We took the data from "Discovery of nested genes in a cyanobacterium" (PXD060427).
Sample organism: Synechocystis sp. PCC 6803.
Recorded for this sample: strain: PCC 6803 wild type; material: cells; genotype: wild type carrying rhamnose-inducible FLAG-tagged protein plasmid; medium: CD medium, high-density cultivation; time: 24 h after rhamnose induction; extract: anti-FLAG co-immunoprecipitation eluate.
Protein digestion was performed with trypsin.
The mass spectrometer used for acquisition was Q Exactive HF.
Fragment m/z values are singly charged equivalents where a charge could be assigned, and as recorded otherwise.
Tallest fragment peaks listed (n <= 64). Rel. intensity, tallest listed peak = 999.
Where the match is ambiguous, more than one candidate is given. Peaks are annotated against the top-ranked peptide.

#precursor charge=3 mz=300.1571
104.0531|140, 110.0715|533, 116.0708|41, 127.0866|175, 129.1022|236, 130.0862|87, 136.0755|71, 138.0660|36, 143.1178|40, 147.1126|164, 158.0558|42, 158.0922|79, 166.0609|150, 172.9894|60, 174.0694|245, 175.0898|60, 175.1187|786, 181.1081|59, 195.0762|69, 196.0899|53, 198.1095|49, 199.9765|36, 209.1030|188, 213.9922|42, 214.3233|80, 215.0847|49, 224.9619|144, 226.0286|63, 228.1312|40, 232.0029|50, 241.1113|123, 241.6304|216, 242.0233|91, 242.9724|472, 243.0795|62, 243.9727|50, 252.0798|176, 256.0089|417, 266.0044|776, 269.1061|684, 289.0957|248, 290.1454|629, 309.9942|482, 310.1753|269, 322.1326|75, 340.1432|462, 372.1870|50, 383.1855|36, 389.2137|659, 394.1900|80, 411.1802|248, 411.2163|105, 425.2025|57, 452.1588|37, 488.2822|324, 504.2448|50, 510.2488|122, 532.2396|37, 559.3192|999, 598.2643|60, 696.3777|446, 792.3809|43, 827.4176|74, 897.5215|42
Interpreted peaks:
y1: 175.1187
y2: 290.1454
y3: 389.2137
y4: 488.2822
y5: 559.3192
y6: 696.3777
y7: 827.4176
b3: 340.1432
b4: 411.1802
b5: 510.2488
y1-NH3: 158.0922
y3-NH3: 372.1870
b3-H2O: 322.1326
a2: 175.0898
a4: 383.1855
HA-CO internal: 181.1081
HA internal: 209.1030
MH-CO internal: 241.1113
MH internal: 269.1061
immonium M: 104.0531
immonium H: 110.0715
Interpretation: AMHAVVDR
Estimated probability: 0.99
Runners-up: n/a
Mods: none; Precursor mass error: +0.4 ppm; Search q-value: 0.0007; Source protein: Ribulose bisphosphate carboxylase large chain (cbbL, P54205); Neutral mass: 897.449 Da; Residues whose order the peaks leave open: none